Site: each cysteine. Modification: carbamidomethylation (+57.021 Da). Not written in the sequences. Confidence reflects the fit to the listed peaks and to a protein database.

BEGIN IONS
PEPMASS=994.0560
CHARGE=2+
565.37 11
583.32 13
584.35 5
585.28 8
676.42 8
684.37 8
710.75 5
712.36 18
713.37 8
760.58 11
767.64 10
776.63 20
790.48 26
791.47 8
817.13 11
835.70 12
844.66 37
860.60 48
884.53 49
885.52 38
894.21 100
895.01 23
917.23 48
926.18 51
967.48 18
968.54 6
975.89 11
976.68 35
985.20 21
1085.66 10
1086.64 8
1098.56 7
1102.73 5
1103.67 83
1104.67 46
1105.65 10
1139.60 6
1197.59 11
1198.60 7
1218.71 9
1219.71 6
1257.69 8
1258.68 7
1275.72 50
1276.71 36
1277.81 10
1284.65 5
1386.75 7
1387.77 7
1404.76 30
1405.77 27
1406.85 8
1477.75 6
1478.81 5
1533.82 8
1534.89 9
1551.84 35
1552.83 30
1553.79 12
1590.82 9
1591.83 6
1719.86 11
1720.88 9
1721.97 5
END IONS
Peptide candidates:
1. AEVK[+8.0142]FEGDTLVNR[+10.0083]IELK[+8.0142], 99%
Elemental formula: C69[13C]18H145N15[15N]8O28
Calculated monoisotopic mass: 1986.0996 Da
Bonds covered: 14 of 16
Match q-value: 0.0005
Protein's organism: Aequorea victoria
Measured neutral mass: 1986.097 Da
Order not shown by the fragments: A1-E2, T9-L10
Annotation: b5-18 565.37 | b5 583.32 | b5 13C 584.35 | y5 676.42 | a6 684.37 | b6 712.36 | b6 13C 713.37 | y13-18(2+) 767.64 | y13(2+) 776.63 | y6 790.48 | y6 13C 791.47 | y14-18(2+) 835.70 | y14(2+) 844.66 | b15(2+) 860.60 | b8 884.53 | y15(2+) 894.21 | b16(2+) 917.23 | b9-18 967.48 | prec-18(2+) 985.20 | y9-18 1085.66 | b10 1098.56 | y9 1103.67 | y9 13C 1104.67 | b11 1197.59 | b11 13C 1198.60 | y10 1218.71 | y10 13C 1219.71 | y11-18 1257.69 | y11 1275.72 | y11 13C 1276.71 | y12-18 1386.75 | y12 1404.76 | y12 13C 1405.77 | b13 1477.75 | b13 13C 1478.81 | y13-18 1533.82 | y13-17 1534.89 | y13 1551.84 | y13 13C 1552.83 | b14 1590.82 | b14 13C 1591.83 | b15 1719.86 | b15 13C 1720.88

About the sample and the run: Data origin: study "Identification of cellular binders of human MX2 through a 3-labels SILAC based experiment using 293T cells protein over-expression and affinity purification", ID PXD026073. The analysed material came from Homo sapiens. Sample details: strain: 293T; material: cell lysate; extract: streptavidin affinity purification. The proteins underwent trypsin digestion. Instrument | LTQ Orbitrap Velos. Fragment m/z values are accurate only to about 0.5.